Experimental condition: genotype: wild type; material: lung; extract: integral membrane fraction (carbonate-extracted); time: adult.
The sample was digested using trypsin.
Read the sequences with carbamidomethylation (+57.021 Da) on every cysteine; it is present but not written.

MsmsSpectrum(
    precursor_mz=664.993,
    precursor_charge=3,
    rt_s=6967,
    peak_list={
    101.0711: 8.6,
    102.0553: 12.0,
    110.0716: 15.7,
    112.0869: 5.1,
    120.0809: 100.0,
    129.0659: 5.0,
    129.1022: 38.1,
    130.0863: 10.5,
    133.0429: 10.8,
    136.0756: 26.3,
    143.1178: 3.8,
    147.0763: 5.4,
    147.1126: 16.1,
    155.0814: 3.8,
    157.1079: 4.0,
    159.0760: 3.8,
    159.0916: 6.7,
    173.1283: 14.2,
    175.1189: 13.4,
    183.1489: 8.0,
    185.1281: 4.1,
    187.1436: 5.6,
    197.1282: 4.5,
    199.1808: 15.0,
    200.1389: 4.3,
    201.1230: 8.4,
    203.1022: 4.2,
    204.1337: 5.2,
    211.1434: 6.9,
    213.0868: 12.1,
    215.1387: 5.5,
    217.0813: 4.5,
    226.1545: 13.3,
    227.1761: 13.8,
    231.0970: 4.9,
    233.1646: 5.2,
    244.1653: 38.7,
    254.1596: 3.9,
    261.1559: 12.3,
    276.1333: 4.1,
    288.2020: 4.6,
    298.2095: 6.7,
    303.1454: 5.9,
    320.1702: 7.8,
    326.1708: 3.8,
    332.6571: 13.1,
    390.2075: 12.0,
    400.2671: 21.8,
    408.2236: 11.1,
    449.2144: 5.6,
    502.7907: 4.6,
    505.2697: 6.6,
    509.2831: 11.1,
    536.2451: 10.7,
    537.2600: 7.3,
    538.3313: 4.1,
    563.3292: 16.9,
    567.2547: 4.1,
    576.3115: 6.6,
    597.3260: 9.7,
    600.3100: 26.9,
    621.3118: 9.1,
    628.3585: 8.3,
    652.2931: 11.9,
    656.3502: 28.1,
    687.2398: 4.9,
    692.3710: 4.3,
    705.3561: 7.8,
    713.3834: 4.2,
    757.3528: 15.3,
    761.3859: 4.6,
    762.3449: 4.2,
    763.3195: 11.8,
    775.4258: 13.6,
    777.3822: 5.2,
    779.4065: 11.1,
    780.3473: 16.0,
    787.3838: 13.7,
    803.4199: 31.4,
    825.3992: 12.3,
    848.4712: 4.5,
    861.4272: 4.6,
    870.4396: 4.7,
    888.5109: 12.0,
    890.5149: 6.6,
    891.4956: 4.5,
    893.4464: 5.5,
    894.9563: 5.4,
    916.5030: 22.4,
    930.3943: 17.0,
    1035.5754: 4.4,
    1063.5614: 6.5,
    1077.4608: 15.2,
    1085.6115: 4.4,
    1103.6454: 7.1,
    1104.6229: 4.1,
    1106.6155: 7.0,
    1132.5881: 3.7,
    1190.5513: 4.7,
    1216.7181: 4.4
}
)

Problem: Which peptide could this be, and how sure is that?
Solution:
1) ETIPKLEECIQDEFGGK (very strong, 99%)

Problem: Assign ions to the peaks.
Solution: imm. F 120.08, y1-H2O+ 129.10, y1+ 147.11, y7+ 780.35, int. PKLEEC 757.35, y14++ 825.40, y3+ 261.16, b2-H2O+ 213.09, a1+ 102.06, y6+ 652.29, y7-NH3+ 763.32, y4+ 408.22, imm. C(cam) 133.04, y1-NH3+ 130.09, int. PKLEE 597.33, imm. Q 101.07, y5+ 537.26, y2+ 204.13, b2+ 231.10, a2+ 203.10, y7-H2O+ 762.34, b3-H2O+ 326.17

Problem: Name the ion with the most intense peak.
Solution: The m/z 120.0809 peak is imm. F, meaning the immonium ion of phenylalanine.